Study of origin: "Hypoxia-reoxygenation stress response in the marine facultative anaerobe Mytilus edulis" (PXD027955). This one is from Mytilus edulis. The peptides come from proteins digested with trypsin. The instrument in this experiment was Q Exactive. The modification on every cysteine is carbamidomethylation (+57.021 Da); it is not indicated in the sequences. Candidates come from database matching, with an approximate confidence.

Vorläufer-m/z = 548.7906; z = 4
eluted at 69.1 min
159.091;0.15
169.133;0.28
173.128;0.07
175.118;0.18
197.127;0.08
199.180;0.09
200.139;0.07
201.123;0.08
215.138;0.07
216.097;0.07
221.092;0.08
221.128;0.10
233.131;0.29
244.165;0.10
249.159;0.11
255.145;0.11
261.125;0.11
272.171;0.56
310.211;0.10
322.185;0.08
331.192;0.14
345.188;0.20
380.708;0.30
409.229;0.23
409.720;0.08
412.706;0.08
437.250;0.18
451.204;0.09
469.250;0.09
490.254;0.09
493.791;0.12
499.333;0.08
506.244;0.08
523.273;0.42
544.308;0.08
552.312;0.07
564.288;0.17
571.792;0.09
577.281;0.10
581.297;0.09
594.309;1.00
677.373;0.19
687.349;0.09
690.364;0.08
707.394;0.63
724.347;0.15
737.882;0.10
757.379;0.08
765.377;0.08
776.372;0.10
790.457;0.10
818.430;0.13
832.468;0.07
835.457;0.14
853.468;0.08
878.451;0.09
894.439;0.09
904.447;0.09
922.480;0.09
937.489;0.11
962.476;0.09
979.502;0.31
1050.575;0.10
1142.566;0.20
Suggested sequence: M(ox)LINQHALLYGSQLANHPR
How sure: 99%
Chemical formula: C96H154N30O27S
Share of listed intensity explained: 61%
Backbone bonds with an ion: 13 of 18
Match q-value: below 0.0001
Precursor neutral mass: 2191.133 Da
Order not shown by the fragments: M1-L2, I3-A7
Annotated peaks: 175.118 y1 | 197.127 b2-CH4SO | 216.097 internal SQ | 221.092 internal YG | 233.131 a2 | 255.145 y2-NH3 | 261.125 b2 | 272.171 y2 | 310.211 b3-CH4SO | 322.185 internal HAL | 409.229 y3 | 409.720 y7-NH3++ | 412.706 b7++ | 451.204 internal NQHA | 469.250 b8++ | 490.254 y9++ | 506.244 y4-NH3 | 523.273 y4 | 552.312 b5-CH4SO | 571.792 y10++ | 577.281 y5-NH3 | 594.309 y5 | 690.364 y6-NH3 | 707.394 y6 | 818.430 y7-NH3 | 835.457 y7 | 922.480 y8 | 937.489 b8 | 962.476 y9-NH3 | 979.502 y9 | 1050.575 b9 | 1142.566 y10